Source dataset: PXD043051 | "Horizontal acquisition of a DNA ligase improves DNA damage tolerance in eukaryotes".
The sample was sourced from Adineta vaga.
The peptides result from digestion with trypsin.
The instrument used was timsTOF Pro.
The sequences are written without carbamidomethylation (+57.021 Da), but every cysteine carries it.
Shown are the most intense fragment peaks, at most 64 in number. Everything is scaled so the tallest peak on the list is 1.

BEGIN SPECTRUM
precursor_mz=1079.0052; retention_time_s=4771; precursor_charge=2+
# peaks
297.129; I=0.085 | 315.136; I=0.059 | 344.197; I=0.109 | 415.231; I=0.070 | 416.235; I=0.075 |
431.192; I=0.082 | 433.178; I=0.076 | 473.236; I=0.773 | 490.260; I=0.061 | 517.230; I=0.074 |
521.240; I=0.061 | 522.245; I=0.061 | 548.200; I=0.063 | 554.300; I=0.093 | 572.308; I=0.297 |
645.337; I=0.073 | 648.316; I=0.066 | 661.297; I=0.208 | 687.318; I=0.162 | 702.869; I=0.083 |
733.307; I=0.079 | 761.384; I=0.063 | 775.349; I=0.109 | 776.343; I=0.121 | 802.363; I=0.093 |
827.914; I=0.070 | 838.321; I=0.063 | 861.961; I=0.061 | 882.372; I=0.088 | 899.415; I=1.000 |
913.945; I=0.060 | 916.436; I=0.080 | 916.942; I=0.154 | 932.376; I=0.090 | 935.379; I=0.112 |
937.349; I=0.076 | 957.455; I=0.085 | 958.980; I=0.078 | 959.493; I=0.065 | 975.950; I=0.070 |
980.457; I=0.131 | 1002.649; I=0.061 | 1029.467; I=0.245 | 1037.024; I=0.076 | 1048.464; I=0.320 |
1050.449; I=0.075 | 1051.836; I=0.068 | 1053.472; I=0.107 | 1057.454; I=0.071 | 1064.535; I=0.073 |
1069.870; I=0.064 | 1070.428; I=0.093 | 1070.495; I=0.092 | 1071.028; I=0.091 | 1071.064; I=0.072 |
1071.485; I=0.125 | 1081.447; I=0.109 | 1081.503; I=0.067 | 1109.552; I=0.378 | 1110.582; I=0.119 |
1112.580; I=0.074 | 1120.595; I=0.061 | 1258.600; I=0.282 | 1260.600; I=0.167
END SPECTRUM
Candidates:
1) VPFADMNCLPIPDDVPDNK - 99%
Chemical formula: C94H145N23O31S2 | Explained intensity: 53% | Cleavages seen: 11 of 18 | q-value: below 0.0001 | Precursor neutral mass: 2155.996 Da
Labelled peaks: b3 = 344.197, b4 = 415.231, internal PFAD = 431.192, y4 = 473.236, y5-H2O = 554.300, y5 = 572.308, b6 = 661.297, b7 = 775.349, y7 = 802.363, y8-NH3 = 882.372, y8 = 899.415, b8 = 935.379, y18^2 = 1029.467, b9 = 1048.464, precursor-NH3^2 = 1070.495, y10 = 1109.552, b11 = 1258.600